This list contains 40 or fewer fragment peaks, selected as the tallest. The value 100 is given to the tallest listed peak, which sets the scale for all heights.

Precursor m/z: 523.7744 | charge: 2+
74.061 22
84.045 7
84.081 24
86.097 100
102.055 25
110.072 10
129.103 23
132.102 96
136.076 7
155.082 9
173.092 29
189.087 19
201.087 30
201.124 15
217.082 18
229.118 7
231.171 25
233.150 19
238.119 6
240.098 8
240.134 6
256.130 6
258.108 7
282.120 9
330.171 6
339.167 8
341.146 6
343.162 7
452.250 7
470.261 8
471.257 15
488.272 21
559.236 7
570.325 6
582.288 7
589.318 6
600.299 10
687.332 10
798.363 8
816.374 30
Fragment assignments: 132.102 y1 +L, 231.171 y2 +V, 217.082 b2 +SE, 687.332 b7, 816.374 b8 +E, 798.363 b8-H2O, 189.087 a2, 201.124 int(VE-CO), 229.118 int(VE), 343.162 int(GGVE), 84.045 immonium E-H2O, 84.081 immonium K-NH3, 86.097 immonium L/I, 102.055 immonium E
Possible identities:
#1 SEEKGGVEVL, fairly confident, 90%
#2 TSGVGIDGEVL, doubtful, 5%
Elemental formula: C44H75N11O18; Calculated monoisotopic mass: 1045.5292 Da; Precursor mass error: +4.9 ppm; Explained intensity: 57%; Protein: RNA N(6)-adenosine-methyltransferase METTL16 (METTL16, Q86W50); Residues: 468-477; Observed mass: 1045.534 Da

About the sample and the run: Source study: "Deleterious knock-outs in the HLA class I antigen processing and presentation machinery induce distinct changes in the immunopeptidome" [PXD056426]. organism=Homo sapiens. Data were acquired on peptides that had not been treated with a protease. The instrument in this experiment was Q Exactive HF; ions were fragmented by HCD.